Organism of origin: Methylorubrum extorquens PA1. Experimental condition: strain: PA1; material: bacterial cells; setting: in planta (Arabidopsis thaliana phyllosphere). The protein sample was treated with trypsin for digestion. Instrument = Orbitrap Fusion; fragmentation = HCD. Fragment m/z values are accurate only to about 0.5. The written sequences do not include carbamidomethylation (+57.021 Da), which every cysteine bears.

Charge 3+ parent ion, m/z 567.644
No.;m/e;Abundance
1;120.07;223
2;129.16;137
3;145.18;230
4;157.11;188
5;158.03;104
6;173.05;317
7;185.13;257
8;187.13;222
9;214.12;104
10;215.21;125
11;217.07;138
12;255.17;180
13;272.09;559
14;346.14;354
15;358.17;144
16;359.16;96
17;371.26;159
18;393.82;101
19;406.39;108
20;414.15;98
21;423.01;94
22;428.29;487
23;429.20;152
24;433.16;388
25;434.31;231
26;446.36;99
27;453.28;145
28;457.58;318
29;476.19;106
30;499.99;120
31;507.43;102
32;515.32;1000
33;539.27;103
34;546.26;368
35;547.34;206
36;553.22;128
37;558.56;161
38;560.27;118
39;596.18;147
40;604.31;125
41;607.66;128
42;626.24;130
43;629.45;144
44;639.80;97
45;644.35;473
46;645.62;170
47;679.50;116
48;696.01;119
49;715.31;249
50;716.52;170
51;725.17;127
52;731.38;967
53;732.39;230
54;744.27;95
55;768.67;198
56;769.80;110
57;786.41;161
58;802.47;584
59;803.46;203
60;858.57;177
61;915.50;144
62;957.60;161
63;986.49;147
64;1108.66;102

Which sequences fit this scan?
TALTQSIALASESGVPR
How sure: 99%
Also possible: none close

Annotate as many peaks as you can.
y2 272.09, y3 371.26, y4 428.29, y6 644.35, y7 731.38, y8 802.47, y9 915.50, y10 986.49, b2 173.05, b8 786.41, b8++ 393.82, y1-H2O 157.11, y2-NH3 255.17, a2 145.18, y5 or b5 515.32, b15++ or b7 715.31, y4 M+1 429.20, y7 M+1 732.39, y8 M+1 803.46

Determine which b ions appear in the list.
b2 and b8.

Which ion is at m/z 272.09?
That's y2 at m/z 272.09, in other words the last 2 residues (PR), charge 1+.

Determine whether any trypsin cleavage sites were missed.
No.